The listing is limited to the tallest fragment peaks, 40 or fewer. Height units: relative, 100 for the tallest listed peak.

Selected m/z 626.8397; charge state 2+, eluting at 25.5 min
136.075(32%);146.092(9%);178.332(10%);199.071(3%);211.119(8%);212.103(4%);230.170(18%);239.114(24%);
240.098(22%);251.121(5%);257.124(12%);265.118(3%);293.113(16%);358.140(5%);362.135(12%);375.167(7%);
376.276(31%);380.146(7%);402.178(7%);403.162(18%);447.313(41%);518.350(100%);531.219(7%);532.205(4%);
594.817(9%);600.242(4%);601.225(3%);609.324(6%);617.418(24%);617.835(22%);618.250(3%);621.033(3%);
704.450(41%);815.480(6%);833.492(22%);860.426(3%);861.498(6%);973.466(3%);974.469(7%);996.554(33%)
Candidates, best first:
1) QQYESVAAK[TMT6plex]: secure, 99%
PTMs: a TMT 6/10/11-plex tag on K9
Chemical formula: C52[13C]4H90N13[15N]O18
Calculated monoisotopic mass: 1251.6662 Da
Precursor error: -1.1 ppm
Cleavages seen: 7 of 8
Source protein: Vimentin (VIM, P08670)
Position in protein: 274-282
Species: Homo sapiens
Measured neutral mass: 1251.665 Da
Residues the ladder does not order: none
Peak annotations: 376.276 y1, 447.313 y2, 518.350 y3, 617.418 y4, 704.450 y5, 833.492 y6, 996.554 y7, 257.124 b2, 815.480 y6-18, 239.114 b2-18, 240.098 b2-17, 402.178 b3-18, 403.162 b3-17, 531.219 b4-18, 532.205 b4-17, 618.250 b5-18, 617.835 parent-18^2, 265.118 internal YE-28, 293.113 internal YE, 362.135 internal YES-18, 380.146 internal YES, 136.075 Y immonium, 230.170 cleaved tag

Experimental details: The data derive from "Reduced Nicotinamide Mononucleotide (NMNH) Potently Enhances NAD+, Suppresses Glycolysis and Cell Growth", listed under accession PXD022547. Species of origin: Homo sapiens. Sample details: material: cultured cells. Enzyme: trypsin. Acquisition details: instrument Orbitrap Fusion Lumos, fragmentation HCD.